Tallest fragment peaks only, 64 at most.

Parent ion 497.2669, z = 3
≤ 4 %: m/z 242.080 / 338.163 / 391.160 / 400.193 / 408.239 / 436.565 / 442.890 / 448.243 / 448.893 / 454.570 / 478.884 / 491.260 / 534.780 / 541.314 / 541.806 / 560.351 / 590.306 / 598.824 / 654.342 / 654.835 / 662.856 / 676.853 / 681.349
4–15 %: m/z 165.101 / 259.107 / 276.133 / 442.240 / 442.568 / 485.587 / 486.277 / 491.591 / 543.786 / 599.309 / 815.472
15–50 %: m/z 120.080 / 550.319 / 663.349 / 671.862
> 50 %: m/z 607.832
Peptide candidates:
#1 FQDQRPGTSGLRK: 90%
PTMs: none
Formula: C63H104N22O20
Precursor error: -0.6 ppm
Explained intensity: 69%
Bonds covered: 5 of 12
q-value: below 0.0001
Observed mass: 1488.779 Da
Residues whose order the peaks leave open: Q4-R5, P6-T8, S9-K13
Matched peaks: 607.832: y11²⁺, 550.319: y10²⁺, 120.080: imm(F), 671.862: y12²⁺, 491.591: parent-NH3³⁺, 276.133: b2, 259.107: b2-NH3, 815.472: y8, 541.806: y10-NH3²⁺, 598.824: y11-H2O²⁺, 448.243: y12³⁺, 662.856: y12-H2O²⁺, 541.314: y10-H2O²⁺, 491.260: parent-H2O³⁺, 560.351: y5, 391.160: b3, 338.163: b5²⁺, 400.193: DQR internal, 408.239: y8²⁺

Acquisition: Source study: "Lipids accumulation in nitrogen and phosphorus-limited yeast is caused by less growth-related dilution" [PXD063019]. The study covers Yarrowia lipolytica and Rhodotorula toruloides. Sample details: strain: IFO0880; material: cells; method: label-free data-dependent acquisition, Orbitrap Fusion Lumos. enzyme=trypsin. MS2 fragmentation method: HCD.